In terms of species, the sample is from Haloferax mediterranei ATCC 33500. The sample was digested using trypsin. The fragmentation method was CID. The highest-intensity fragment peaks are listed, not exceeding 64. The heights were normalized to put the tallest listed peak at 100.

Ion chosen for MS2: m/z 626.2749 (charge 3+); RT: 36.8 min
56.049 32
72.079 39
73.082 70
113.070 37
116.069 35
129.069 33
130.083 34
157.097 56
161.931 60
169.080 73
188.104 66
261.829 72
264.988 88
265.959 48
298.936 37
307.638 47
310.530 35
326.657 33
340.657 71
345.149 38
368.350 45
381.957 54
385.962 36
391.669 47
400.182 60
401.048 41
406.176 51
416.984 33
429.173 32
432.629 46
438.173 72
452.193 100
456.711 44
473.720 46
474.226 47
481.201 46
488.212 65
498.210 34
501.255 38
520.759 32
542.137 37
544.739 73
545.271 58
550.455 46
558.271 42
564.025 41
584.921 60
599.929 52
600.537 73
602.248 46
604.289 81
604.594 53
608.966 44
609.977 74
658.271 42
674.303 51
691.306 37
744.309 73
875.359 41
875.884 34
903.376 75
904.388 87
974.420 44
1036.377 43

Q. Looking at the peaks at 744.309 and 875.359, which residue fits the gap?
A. The spacing comes out at 131.050. That corresponds to methionine (M), residue mass 131.040.

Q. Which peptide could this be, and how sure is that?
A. AGMTHVM[Oxidation]MVNDEADSPR [90%]

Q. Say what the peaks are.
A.
- 72.08: imm(V)
- 429.17: b8-H2O++
- 438.17: b8++
- 452.19: y8++
- 474.23: y4
- 498.21: b5
- 544.74: b10++
- 545.27: y5
- 602.25: b11++
- 658.27: b12-NH3++
- 674.30: y6
- 744.31: b7
- 875.36: b8
- 903.38: y8
- 974.42: b9

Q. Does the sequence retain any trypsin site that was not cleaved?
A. None were missed.

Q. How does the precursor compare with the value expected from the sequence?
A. The mass error is +6.1 ppm, as the calculated m/z is 626.2711.